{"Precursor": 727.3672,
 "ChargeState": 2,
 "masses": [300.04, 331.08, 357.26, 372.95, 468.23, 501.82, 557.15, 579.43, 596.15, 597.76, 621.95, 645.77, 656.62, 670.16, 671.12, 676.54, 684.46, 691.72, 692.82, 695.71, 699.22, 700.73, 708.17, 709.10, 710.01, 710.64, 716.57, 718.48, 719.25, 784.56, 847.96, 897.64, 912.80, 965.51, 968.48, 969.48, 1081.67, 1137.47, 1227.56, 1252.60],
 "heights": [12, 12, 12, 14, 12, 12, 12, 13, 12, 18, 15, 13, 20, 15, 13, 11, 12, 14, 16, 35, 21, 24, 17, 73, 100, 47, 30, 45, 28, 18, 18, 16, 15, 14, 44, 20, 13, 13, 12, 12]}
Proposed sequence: DEQIALQSHDIGK
Confidence: 0.99
Share of listed intensity explained: 28% | Bond coverage: 6 of 12 | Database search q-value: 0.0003 | Protein: HECT-type E3 ubiquitin transferase (KP509_29G011900, A0A8T2R5R0) | Protein positions: 472-484 | Organism: Ceratopteris richardii
Peaks accounted for: 656.62 (y6), 784.56 (y7), 897.64 (y8), 968.48 (y9), 1081.67 (y10), 372.95 (b3), 557.15 (b5), 1137.47 (b10), 468.23 (b4-H2O), 670.16 (y12(2+) or b6), 718.48 (p-H2O(2+)), 969.48 (y9 isotope)

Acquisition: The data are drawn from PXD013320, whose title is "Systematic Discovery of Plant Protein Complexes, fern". This one is from Ceratopteris richardii. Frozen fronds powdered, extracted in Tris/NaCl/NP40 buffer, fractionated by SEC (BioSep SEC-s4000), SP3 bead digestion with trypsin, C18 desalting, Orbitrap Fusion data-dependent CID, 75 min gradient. Conditions of this sample: run type: fraction series; material: frond extract; extract: native extract, size exclusion chromatography. The digesting enzyme was trypsin. Measured on Orbitrap Fusion. Fragment tolerance: 0.5 m/z.